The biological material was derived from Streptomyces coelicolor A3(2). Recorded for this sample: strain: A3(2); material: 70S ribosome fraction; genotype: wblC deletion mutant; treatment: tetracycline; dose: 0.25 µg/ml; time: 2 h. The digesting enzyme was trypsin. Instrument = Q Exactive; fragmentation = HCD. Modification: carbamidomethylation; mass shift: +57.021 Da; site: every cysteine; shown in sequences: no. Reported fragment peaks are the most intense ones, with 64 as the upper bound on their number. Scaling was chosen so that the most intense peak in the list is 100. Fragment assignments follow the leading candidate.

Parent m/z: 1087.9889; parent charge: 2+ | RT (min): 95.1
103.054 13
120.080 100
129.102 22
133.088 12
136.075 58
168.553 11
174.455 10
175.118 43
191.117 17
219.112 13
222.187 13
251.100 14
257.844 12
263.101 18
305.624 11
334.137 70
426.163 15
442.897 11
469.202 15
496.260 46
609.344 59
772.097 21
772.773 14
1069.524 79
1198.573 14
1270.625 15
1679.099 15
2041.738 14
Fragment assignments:
y1+ +R: 175.12
y4+ +PSH: 496.26
y5+ +L: 609.34
y10+: 1198.57
b2+ +FA: 219.11
b3+ +D: 334.14
a2+: 191.12
internal FD: 263.10
internal DYF: 426.16
immonium F: 120.08
immonium Y: 136.08
Call: FADYFDFAEPFTDLPSHR (0.90)
Modified residues: none
Formula: C103H135N23O30
Calculated monoisotopic mass: 2173.9745 Da
Precursor error: -5.2 ppm
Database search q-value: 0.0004
Source protein: Transcriptional accessory protein (SCO6743, Q9X7P9)
Taxon: Streptomyces coelicolor
Order taken from the database: F1-A2, Y4-A8, E9-D13, P15-H17